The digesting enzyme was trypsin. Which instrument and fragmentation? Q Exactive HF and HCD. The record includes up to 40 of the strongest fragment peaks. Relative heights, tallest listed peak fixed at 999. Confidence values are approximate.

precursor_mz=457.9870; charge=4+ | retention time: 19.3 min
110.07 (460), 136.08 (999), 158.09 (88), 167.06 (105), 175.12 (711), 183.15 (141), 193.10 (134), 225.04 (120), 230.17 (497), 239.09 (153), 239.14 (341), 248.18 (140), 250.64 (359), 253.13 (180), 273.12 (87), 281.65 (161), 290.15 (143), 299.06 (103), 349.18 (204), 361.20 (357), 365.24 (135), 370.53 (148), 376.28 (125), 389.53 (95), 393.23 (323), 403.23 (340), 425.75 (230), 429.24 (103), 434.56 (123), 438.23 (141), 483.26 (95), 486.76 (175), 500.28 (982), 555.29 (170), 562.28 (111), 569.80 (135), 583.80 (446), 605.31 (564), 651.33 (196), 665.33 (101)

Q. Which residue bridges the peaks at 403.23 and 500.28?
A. A gap of 97.05 fits proline (P), residue mass 97.05.

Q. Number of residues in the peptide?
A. 13 residues.

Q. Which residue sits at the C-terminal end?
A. It is arginine (R).

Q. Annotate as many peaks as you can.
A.
175.12  y1 +R
290.15  y2 +D
403.23  y3 +L
500.28  y4 +P
250.64  y4++
393.23  b1 +(tmt)-Y
605.31  b3 +PD
438.23  b5++ +NR
486.76  b6++ +P
555.29  b7++ +H
370.53  b7+++
583.80  b8++ +G
389.53  b8+++
665.33  b9++ +Y
158.09  y1-NH3
273.12  y2-NH3
483.26  y4-NH3
365.24  a1
110.07  immonium H
136.08  immonium Y
230.17  intact tag

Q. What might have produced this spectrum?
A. (tmt)-YPDNRPHGYPLDR
Posterior probability: 99%

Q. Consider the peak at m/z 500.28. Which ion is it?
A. m/z 500.28 is due to y4, that is, the last 4 residues (PLDR), charge 1+.

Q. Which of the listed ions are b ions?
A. b1, b3, b5, b6, b7, b8 and b9.